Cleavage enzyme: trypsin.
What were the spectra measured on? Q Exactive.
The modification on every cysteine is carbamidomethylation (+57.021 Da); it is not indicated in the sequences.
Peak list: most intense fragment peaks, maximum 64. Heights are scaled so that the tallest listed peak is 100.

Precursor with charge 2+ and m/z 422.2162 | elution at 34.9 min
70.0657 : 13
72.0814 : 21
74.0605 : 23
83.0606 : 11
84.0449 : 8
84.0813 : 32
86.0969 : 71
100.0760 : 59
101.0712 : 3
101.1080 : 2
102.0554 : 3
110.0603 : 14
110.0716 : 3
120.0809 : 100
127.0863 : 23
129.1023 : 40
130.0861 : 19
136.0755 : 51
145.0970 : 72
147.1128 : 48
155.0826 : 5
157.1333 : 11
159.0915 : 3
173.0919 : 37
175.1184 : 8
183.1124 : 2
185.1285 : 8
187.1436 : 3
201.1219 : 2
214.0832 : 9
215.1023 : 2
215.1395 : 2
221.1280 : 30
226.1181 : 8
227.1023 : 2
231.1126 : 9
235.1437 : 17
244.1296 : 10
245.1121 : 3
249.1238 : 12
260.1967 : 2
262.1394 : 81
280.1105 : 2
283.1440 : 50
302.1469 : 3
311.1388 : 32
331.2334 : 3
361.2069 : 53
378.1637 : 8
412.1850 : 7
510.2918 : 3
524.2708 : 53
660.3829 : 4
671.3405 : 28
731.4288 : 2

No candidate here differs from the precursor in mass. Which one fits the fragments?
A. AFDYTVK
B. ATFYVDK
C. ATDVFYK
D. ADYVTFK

Choice B, ATFYVDK.

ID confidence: high
Assigned peaks:
imm V: 72.0814
imm T: 74.0605
imm K-NH3: 84.0813
imm K: 101.1080
imm F: 120.0809
y(1)-H2O: 129.1023
y(1)-NH3: 130.0861
imm Y: 136.0755
a(2): 145.0970
y(1): 147.1128
b(2)-H2O: 155.0826
b(2): 173.0919
internal-VD: 215.1023
internal-TF-CO: 221.1280
internal-TF-H2O: 231.1126
y(2)-H2O: 244.1296
y(2)-NH3: 245.1121
internal-TF: 249.1238
y(2): 262.1394
internal-FY-CO: 283.1440
b(3)-H2O: 302.1469
internal-FY: 311.1388
y(3): 361.2069
internal-YVD: 378.1637
internal-TFY: 412.1850
y(4): 524.2708
y(5): 671.3405